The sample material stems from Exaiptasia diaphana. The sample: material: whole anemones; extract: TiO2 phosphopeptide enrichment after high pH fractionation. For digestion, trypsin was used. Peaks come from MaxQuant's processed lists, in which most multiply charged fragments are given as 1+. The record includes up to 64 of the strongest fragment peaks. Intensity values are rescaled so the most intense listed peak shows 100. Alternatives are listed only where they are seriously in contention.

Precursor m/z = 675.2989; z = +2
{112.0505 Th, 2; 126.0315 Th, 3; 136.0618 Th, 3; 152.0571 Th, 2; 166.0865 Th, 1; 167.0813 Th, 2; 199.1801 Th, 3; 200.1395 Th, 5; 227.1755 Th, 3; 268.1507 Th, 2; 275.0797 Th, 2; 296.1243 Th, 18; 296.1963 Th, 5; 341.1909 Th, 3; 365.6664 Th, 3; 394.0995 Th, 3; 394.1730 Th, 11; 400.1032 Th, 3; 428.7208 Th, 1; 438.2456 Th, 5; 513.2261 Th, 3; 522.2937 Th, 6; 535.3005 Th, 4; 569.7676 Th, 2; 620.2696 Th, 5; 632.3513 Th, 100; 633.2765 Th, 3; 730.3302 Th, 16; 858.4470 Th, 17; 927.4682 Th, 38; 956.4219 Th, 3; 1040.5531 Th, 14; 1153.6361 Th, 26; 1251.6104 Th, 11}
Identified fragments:
- 633.2765: y5
- 730.3302: y6 +P
- 365.6664: y6^2
- 956.4219: y8 +PE
- 227.1755: b2 +IL
- 394.1730: b3 +S(+79.97)
- 620.2696: b5 +PE
- 341.1909: y3-H3PO4
- 438.2456: y4-H3PO4
- 535.3005: y5-H3PO4
- 268.1507: y5-H3PO4^2
- 632.3513: y6-H3PO4
- 858.4470: y8-H3PO4
- 513.2261: y9-H3PO4^2
- 569.7676: y10-H3PO4^2
- 296.1963: b3-H3PO4
- 522.2937: b5-H3PO4
- 199.1801: a2
- 394.0995: S(+79.97)PE internal
Ranking:
- ILS(+79.97)PEPPPPS(+79.97)R, probability 0.99
Formula: C54H90N14O22P2 | Mass error: +0.2 ppm | Explained intensity: 60% | Bonds covered: 4 of 10 | Species: Exaiptasia diaphana | Precursor neutral mass: 1348.583 Da | Order not shown by the fragments: P4-E5, P7-R11